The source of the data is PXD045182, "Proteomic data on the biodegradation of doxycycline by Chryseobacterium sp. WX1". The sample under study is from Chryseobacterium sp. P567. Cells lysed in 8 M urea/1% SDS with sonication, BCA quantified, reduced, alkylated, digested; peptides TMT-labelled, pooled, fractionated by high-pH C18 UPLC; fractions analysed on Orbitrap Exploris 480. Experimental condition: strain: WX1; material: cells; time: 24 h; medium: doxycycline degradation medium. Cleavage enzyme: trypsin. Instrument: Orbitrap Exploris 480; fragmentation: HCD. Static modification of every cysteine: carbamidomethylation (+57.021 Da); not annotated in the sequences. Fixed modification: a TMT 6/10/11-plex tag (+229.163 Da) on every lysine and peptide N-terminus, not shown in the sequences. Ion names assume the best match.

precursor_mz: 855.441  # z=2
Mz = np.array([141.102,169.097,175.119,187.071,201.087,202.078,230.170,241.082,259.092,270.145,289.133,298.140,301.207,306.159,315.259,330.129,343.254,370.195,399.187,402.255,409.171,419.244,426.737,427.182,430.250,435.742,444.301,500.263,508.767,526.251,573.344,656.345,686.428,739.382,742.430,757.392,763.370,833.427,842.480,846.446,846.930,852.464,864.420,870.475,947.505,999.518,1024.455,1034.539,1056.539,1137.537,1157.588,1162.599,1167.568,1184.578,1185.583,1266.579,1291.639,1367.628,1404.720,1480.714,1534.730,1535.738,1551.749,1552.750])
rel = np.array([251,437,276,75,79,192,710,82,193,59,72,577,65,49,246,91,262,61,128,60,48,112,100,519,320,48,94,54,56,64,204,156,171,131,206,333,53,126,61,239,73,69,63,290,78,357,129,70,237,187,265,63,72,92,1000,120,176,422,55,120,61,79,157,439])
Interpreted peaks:
ion	m/z
y1 +R	175.119
y2 +M	306.159
y3 +I	419.244
y6 +SQE	763.370
y7 +T	864.420
y8 +C	1024.455
y9 +L	1137.537
y10 +E	1266.579
y11 +T	1367.628
b1 +I	343.254
b2 +T	444.301
b3 +E	573.344
b4 +L	686.428
b6 +CT	947.505
b7 +S	1034.539
b8 +Q	1162.599
b9 +E	1291.639
b10 +I	1404.720
y2-NH3	289.133
a1	315.259
precursor-NH3 2+	846.930
cleaved tag	230.170
Shortlist:
#1 ITELCTSQEIMR (firm)
Modifications: only the fixed ones
Calculated mass: 1708.8691 Da
Matched intensity: 31%
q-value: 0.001
Observed mass: 1708.867 Da